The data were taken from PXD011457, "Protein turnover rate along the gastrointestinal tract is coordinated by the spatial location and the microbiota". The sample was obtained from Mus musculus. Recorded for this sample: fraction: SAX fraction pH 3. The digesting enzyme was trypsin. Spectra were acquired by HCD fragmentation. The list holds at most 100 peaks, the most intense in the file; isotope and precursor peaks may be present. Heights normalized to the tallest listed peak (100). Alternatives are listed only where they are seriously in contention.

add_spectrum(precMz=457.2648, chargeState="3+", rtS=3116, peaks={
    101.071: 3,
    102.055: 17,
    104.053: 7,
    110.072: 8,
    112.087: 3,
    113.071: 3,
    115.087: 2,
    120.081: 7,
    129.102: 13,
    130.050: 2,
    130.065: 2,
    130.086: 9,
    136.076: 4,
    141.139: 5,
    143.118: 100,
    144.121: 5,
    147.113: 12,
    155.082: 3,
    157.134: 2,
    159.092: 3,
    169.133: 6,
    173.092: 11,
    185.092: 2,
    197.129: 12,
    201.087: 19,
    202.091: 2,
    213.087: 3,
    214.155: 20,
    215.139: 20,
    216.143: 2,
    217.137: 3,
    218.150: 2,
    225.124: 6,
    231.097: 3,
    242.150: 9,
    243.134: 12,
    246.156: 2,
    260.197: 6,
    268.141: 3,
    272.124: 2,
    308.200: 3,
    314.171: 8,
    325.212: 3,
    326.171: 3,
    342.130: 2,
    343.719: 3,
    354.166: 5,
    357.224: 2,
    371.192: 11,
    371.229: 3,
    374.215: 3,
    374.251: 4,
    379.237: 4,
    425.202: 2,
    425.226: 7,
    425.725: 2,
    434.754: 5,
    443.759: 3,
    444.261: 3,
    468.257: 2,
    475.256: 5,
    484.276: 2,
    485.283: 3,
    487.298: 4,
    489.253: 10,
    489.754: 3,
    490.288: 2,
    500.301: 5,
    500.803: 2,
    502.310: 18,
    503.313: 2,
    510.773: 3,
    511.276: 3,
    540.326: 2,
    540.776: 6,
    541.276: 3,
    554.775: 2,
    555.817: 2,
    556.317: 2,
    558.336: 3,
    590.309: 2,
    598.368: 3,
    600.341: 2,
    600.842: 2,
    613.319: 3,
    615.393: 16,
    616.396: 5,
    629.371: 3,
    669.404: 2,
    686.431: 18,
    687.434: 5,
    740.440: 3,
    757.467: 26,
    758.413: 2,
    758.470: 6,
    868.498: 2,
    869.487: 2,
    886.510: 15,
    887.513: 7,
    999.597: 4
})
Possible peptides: {"(cam)-LAELEAALQRAK": "very likely"}
PTMs: carbamidomethylation on the N-terminus | Molecular formula: C59H104N18O19 | Error: +0.0 ppm | Backbone bonds with an ion: 11 of 11 | Protein: Keratin, type II cytoskeletal 8 (Krt8, P11679)
Explained peaks: y1 +K 147.113, y2 +A 218.150, y3 +R 374.251, y4 +Q 502.310, y5 +L 615.393, y5++ 308.200, y6 +A 686.431, y6++ 343.719, y7 +A 757.467, y7++ 379.237, y8 +E 886.510, y8++ 443.759, y9 +L 999.597, y9++ 500.301, y11++ +AE 600.341, b2 +(cam)-LA 242.150, b3 +E 371.192, b4 +L 484.276, b5 +E 613.319, y1-H2O 129.102, y1-NH3 130.086, y3-NH3 357.224, y4-NH3 485.283, y5-NH3 598.368, y6-NH3 669.404, y7-NH3 740.440, y8-H2O 868.498, y8-NH3 869.487, y8-H2O++ 434.754, y10-H2O++ 555.817, a1 143.118, a2 214.155, internal AE-CO 173.092, internal AE 201.087, internal EL-CO 215.139, internal EL-H2O 225.124, internal EL 243.134, internal EAA 272.124, internal AEL 314.171, imm(Q) 101.071, imm(E) 102.055, imm(R-NH3) 112.087, a1 M+1 144.121, internal AE M+1 202.091, internal EL-CO M+1 216.143, y8++ M+1 444.261, y9++ M+1 500.803, y4 M+1 503.313, y10-H2O++ M+1 556.317, y11++ M+1 600.842, y5 M+1 616.396, y6 M+1 687.434, y7 M+1 758.470, y8 M+1 887.513